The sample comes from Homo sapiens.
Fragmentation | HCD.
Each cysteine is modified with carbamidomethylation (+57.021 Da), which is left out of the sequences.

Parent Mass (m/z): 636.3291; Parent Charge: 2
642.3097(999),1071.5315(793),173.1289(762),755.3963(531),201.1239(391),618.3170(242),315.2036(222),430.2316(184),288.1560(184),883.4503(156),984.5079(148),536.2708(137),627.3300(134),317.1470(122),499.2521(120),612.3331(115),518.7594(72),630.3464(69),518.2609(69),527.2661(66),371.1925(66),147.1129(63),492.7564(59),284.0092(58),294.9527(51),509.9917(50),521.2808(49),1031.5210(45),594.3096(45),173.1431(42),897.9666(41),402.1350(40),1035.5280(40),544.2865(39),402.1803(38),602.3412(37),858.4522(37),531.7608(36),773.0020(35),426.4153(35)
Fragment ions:
y1 +K 147.1129
y3 +PA 315.2036
y4 +D 430.2316
y6 +PD 642.3097
y7 +L 755.3963
y8 +Q 883.4503
y9 +T 984.5079
y9++ 492.7564
y10 +S 1071.5315
y10++ 536.2708
b2 +SI 201.1239
b3 +S 288.1560
b6 +TQL 630.3464
y10-H2O++ 527.2661
b4-H2O 371.1925
b5-H2O 499.2521
b6-H2O 612.3331
a2 173.1289
precursor-H2O++ 627.3300
int STQ 317.1470
Ranked matches:
- SISTQLPDDPAK (firm, 99%)
Chemical formula: C54H90N14O21 | Intensity explained: 83% | Bond coverage: 8 of 11 | From protein: Dynactin subunit 4 (DCTN4, Q9UJW0) | Neutral mass: 1270.644 Da | Stretches of unproven order: S1-I2, P7-D8, P10-A11